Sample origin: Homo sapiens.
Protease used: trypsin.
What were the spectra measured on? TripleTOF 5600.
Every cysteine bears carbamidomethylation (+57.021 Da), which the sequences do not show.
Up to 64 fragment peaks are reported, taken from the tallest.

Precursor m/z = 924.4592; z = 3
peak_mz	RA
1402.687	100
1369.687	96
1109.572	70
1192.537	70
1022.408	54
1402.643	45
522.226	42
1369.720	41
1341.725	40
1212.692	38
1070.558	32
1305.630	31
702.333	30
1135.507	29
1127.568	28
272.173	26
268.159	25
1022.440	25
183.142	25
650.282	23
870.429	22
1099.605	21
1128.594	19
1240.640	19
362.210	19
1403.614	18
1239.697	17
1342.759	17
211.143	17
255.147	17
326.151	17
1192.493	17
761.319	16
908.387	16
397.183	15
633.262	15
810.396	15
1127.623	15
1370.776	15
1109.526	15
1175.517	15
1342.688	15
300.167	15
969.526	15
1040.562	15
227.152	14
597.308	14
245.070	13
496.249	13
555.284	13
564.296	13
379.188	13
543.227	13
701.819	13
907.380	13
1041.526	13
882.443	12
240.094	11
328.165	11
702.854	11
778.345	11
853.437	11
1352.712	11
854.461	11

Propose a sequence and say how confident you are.
WLSTRPEVASIEPLGLDEQQCSQK (confidence 0.99)

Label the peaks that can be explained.
1109.572 b10-H2O; 1192.537 y10; 1022.408 y8; 1402.643 y12; 522.226 y4; 1369.720 b12; 1305.630 y11; 1135.507 y9; 1127.568 b10; 272.173 a2; 650.282 y5; 362.210 y3; 211.143 int PL; 761.319 y6-NH3; 633.262 y5-NH3; 1175.517 y10-NH3; 300.167 b2; 969.526 b8; 1040.562 b9; 555.284 b10-H2O 2+; 564.296 b10 2+; 907.380 y7; 778.345 y6

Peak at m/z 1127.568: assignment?
Peak m/z 1127.568 -> b10: the first 10 residues (WLSTRPEVAS), charge 1+.

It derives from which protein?
Nuclear pore membrane glycoprotein 210 (NUP210, Q8TEM1), residues 56 to 79.